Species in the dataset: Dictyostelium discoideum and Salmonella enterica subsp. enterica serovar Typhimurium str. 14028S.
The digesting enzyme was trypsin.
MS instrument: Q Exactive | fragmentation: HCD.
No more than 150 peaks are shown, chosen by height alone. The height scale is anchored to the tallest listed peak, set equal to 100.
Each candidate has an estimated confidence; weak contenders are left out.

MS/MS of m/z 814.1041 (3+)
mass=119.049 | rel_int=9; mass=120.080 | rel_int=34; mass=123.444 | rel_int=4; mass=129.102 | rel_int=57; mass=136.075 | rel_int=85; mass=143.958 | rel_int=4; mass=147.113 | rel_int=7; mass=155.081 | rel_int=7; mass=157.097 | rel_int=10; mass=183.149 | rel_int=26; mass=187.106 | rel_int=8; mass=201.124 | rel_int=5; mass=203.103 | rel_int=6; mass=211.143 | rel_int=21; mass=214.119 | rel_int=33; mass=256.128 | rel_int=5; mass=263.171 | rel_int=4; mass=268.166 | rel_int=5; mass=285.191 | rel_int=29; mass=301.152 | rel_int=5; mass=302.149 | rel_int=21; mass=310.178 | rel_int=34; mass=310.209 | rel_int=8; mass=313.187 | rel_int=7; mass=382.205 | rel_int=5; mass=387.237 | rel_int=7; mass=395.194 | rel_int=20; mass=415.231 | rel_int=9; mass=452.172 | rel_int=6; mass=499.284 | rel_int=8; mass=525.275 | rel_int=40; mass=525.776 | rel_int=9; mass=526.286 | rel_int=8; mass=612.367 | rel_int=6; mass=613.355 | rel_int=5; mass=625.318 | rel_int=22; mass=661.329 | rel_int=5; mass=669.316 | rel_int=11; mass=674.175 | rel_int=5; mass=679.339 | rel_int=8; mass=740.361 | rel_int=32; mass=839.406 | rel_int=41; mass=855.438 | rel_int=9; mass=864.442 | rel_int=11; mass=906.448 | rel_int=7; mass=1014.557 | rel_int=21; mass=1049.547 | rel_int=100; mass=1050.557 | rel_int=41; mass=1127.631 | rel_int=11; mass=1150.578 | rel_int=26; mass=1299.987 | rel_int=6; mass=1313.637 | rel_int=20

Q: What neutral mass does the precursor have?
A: 2439.290 Da = 3 × (m/z − 1.00728).

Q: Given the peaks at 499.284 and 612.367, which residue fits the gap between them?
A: A gap of 113.083 fits leucine or isoleucine (L/I), residue mass 113.084.

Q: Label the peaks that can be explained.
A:
1049.547 → y9
136.075 → Imm-Y
129.102 → a2
839.406 → y7
1050.557 → y9 13C
525.275 → y9(2+)
310.178 → y2
120.080 → Imm-F
214.119 → b3
740.361 → y6
285.191 → a4
183.149 → internal-PL-28
1150.578 → y10
625.318 → y5
302.149 → internal-PGF
211.143 → internal-PL
1014.557 → b11
1313.637 → y11
1127.631 → b12
864.442 → y15(2+)
157.097 → b2
415.231 → internal-PGFI
855.438 → y15-18(2+)
525.776 → y9(2+) 13C
187.106 → internal-VS
310.209 → internal-PLV
679.339 → internal-PGFIYT
499.284 → b6
147.113 → y1
313.187 → b4
155.081 → internal-PG
906.448 → y16-17(2+)
612.367 → b7
201.124 → internal-SL
256.128 → internal-TPG
382.205 → b5-18

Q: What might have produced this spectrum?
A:
1. GVGVSVITPGFIYTPLVDSLDYK	99%

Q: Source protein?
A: Short-chain dehydrogenase/reductase family protein (DDB_G0271720, Q75JE7, Dictyostelium discoideum), residues 216 to 238.

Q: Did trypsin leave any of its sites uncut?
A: Missed sites: 0.

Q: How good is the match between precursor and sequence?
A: Against the calculated m/z of 814.1052, the error is -1.3 ppm.